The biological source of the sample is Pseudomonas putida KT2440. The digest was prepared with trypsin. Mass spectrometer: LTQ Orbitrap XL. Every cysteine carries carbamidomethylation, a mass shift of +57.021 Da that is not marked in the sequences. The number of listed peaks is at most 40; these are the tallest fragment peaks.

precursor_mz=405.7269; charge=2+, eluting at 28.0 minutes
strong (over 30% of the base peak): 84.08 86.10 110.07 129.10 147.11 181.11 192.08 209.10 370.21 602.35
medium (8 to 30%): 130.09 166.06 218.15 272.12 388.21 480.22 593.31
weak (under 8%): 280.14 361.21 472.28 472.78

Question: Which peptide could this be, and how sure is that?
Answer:
* AHAEALAK (99%)

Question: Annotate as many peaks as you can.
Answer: imm. K-NH3 84.08 | imm. L/I 86.10 | imm. H 110.07 | y1-H2O 129.10 | y1-NH3 130.09 | y1 147.11 | a2 181.11 | b2 209.10 | y2 218.15 | internal AEA 272.12 | b3 280.14 | y7^2 370.21 | b5 480.22 | b6 593.31 | y6 602.35

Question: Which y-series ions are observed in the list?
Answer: y1, y2, y6 and y7.

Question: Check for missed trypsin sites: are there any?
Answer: None.

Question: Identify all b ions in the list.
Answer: b2, b3, b5 and b6.

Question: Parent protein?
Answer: Phosphoglucosamine mutase (glmM, Q88DV3), residues 432 to 439.